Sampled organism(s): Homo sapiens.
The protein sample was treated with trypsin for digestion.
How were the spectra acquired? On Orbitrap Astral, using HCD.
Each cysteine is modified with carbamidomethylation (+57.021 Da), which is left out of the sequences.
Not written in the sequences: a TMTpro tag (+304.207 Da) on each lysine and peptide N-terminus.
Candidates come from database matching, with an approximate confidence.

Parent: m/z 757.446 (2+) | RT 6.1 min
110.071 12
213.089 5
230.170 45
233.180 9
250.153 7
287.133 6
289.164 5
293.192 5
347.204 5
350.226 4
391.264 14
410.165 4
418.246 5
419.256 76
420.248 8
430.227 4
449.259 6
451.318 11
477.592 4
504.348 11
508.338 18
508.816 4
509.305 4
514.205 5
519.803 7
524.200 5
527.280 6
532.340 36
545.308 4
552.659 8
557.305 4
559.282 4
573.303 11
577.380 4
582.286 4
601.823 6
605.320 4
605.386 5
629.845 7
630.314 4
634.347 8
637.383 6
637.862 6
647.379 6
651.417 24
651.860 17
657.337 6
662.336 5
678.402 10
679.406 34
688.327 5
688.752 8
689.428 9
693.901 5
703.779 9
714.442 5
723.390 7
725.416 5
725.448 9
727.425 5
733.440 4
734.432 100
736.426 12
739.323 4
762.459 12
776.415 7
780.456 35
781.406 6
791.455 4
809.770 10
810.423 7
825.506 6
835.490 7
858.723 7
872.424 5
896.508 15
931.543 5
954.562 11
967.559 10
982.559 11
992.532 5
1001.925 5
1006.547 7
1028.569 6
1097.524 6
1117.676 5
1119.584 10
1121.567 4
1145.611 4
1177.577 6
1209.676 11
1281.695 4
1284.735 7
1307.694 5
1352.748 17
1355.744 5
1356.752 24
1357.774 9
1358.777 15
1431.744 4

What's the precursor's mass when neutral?
1512.877 Da, obtained as 2 × (m/z − 1.00728).

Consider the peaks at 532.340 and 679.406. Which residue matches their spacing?
Difference 147.066, in line with phenylalanine (F) (residue mass 147.068).

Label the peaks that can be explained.
451.318 = y1 +K; 508.338 = y2 +G; 637.383 = y3 +E; 734.432 = y4 +P; 835.490 = y5 +T; 418.246 = y5++; 982.559 = y6 +F; 419.256 = b1 +N; 532.340 = b2 +I; 679.406 = b3 +F; 780.456 = b4 +T; 1006.547 = b6 +PE; 391.264 = a1; 504.348 = a2; 651.417 = a3

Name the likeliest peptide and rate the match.
NIFTPEGK
Estimated probability: 0.99

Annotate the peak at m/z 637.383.
Peak m/z 637.383 -> y3: the last 3 residues (EGK), charge 1+.